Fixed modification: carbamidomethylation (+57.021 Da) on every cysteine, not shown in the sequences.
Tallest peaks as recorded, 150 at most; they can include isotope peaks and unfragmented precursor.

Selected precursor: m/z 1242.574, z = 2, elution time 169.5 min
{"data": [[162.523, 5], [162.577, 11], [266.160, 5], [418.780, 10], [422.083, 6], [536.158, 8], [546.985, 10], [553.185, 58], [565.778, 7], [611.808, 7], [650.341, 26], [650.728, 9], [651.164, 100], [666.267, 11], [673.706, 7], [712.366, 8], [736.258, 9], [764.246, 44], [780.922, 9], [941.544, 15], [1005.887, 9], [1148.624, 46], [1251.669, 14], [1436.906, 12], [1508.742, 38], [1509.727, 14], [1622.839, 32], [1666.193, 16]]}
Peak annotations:
mz,ion
553.185,b5-H3PO4
651.164,b5
666.267,b6-H3PO4
736.258,a6
764.246,b6
1148.624,y11
1508.742,y15
Proposed sequence: (-17.03)-QES(+79.97)QDIVLGGDMPFSSIQATVAK, 60%

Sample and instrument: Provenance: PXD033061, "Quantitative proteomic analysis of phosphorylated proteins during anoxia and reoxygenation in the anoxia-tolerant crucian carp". This one is from Carassius carassius. Sample details: material: brain; extract: phosphopeptides (TiO2 enrichment). The proteins were cleaved with trypsin. Instrument | Q Exactive.